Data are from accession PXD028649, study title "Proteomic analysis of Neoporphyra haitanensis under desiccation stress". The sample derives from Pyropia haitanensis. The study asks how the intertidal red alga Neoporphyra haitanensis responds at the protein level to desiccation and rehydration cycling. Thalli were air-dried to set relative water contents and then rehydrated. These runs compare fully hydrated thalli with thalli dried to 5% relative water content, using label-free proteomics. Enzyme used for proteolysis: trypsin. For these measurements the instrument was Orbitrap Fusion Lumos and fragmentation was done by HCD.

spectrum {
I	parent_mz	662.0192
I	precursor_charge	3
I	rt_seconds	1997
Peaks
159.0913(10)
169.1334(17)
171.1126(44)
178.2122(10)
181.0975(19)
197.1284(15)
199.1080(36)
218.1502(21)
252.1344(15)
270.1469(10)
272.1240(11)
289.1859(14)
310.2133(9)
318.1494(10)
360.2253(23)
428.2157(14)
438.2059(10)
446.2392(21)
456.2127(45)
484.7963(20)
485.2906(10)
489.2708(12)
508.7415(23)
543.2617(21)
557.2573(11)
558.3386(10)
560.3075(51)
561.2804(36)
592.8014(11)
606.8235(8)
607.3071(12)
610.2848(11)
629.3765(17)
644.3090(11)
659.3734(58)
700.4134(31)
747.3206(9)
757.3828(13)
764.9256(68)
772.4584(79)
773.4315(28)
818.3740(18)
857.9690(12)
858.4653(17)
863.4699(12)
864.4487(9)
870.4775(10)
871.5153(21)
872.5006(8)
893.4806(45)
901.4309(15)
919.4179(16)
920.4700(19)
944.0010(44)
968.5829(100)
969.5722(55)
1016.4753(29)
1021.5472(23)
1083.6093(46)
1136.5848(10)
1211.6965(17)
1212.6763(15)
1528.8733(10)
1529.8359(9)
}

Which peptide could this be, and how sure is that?
PTAGEPGYKDPVLVAEAAAK (confidence 0.99)

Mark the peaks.
internal PV-28 169.13; a2 171.11; b2-18 181.10; internal PV 197.13; b2 199.11; y2 218.15; b3-18 252.13; b3 270.15; internal AEA 272.12; y3 289.19; internal PVL 310.21; y4 360.23; a5 428.22; b5-18 438.21; internal PGYK 446.24; b5 456.21; y10(2+) 484.80; y5 489.27; b10(2+) 508.74; b11(2+) 557.26; y6 560.31; b7 610.28; y7 659.37; y15(2+) 764.93; y8 772.46; y17(2+) 857.97; y17(2+) 13C 858.47; y9 871.52; y18(2+) 893.48; b9 901.43; y19(2+) 944.00; y10 968.58; b10 1016.48; y11 1083.61; y12 1211.70

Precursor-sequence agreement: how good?
Theory gives m/z 662.0177; the error is then +2.2 ppm.

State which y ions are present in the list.
y2, y3, y4, y5, y6, y7, y8, y9, y10, y11, y12, y15, y17, y18 and y19.